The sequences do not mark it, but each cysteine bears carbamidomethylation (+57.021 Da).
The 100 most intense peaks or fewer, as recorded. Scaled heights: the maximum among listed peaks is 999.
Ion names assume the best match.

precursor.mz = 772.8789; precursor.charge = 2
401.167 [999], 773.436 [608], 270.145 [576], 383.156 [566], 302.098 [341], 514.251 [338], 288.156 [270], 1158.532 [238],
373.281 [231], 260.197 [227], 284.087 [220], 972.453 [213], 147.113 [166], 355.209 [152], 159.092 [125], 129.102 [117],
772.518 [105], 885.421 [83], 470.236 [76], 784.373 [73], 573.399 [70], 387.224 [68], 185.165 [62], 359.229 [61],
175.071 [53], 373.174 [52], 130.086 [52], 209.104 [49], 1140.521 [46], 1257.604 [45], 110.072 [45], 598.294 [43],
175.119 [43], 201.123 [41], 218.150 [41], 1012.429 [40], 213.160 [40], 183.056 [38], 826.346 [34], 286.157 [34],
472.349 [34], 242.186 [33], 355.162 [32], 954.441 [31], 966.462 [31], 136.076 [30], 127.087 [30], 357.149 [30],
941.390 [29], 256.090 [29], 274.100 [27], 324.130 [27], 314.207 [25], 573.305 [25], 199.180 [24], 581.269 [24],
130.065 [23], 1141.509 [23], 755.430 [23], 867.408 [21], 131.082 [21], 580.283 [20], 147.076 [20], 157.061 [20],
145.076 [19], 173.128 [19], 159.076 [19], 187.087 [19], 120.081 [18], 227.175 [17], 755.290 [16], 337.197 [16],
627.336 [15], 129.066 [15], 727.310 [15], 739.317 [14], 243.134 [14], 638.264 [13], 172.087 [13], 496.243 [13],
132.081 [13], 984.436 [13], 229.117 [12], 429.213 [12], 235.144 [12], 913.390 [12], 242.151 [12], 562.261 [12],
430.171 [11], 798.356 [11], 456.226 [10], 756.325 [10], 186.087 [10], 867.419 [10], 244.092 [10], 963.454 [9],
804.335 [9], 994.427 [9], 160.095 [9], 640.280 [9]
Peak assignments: 147.113: y1, 218.150: y2, 355.209: y3, 470.236: y4, 598.294: y5, 784.373: y6, 885.421: y7, 972.453: y8, 1158.532: y9, 1257.604: y10, 175.071: b2, 288.156: b3, 387.224: b4, 573.305: b5, 129.102: y1-18, 130.086: y1-17, 201.123: y2-17, 337.197: y3-18, 580.283: y5-18, 581.269: y5-17, 867.408: y7-18, 954.441: y8-18, 1140.521: y9-18, 1141.509: y9-17, 157.061: b2-18, 270.145: b3-18, 147.076: a2, 359.229: a4, 324.130: DHA internal, 430.171: WQD internal, 110.072: imm. H, 159.092: imm. W, 160.095: imm. W+i
Sequences that fit:
1) SSLVWSTWQDHAK (almost certain)
PTMs: none
Calculated mass: 1543.7419 Da
Explained intensity: 36%
Bond coverage: 11 of 12
Order taken from the database: none

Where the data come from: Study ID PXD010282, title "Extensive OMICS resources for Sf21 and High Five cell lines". The study covers Spodoptera frugiperda and Trichoplusia ni. The sample: strain: Sf21; material: cells; extract: tryptic peptides, high pH reversed-phase prefractionated; method: MaxQuant Andromeda peak list, HCD FTMS. Digested with trypsin. Where isotope peaks gave a fragment's charge, it was converted to its singly charged m/z.